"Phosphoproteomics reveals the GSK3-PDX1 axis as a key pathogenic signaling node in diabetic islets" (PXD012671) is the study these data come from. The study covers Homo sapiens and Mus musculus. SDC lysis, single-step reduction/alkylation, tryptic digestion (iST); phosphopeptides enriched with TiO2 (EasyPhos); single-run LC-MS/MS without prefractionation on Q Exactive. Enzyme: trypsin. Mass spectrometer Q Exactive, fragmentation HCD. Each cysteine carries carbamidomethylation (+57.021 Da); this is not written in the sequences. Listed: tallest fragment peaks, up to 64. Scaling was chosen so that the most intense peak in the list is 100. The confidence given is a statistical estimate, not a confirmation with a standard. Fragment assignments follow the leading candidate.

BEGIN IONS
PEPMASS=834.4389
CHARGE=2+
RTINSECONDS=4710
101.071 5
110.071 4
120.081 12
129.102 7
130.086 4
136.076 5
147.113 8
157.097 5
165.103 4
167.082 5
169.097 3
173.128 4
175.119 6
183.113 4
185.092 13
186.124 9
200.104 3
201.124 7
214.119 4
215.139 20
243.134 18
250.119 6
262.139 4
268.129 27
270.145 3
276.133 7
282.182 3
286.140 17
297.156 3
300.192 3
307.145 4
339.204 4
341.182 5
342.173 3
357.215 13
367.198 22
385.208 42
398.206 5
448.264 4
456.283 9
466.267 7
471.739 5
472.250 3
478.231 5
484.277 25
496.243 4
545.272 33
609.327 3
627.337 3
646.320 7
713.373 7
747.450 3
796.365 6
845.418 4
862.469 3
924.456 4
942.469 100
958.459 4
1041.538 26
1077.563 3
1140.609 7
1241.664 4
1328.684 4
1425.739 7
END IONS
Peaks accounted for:
m/z 101.071: imm Q
m/z 129.102: y1-H2O
m/z 130.086: y1-NH3
m/z 147.113: y1
m/z 157.097: internal-PS-CO
m/z 167.082: internal-PS-H2O
m/z 169.097: internal-PA
m/z 173.128: internal-TV-CO
m/z 183.113: internal-TV-H2O
m/z 185.092: internal-PS
m/z 200.104: internal-AQ
m/z 201.124: internal-TV
m/z 215.139: a2
m/z 243.134: b2
m/z 262.139: y2
m/z 268.129: internal-PST-H2O
m/z 282.182: internal-TVV-H2O
m/z 286.140: internal-PST
m/z 297.156: internal-PAQ
m/z 300.192: internal-TVV
m/z 385.208: internal-PSTV
m/z 398.206: internal-PAQT
m/z 471.739: y8²⁺
m/z 484.277: internal-PSTVV
m/z 545.272: y4
m/z 609.327: b6-H2O
m/z 627.337: b6
m/z 646.320: y5
m/z 713.373: y13²⁺
m/z 845.418: y7
m/z 924.456: y8-H2O
m/z 942.469: y8
m/z 1041.538: y9
m/z 1140.609: y10
m/z 1241.664: y11
m/z 1328.684: y12
m/z 1425.739: y13
Call: IEPSTVVPAQTPWDK, probability 0.99
Formula: C76H118N18O24 | Calculated monoisotopic mass: 1666.8566 Da | Mass error: +4.0 ppm | Share of listed intensity explained: 73% | Bond coverage: 11 of 14 | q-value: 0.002 | Source protein: Presequence protease, mitochondrial (PITRM1, Q5JRX3) | Protein's organism: Homo sapiens | Residues whose order the peaks leave open: I1-E2, A9-Q10, P12-W13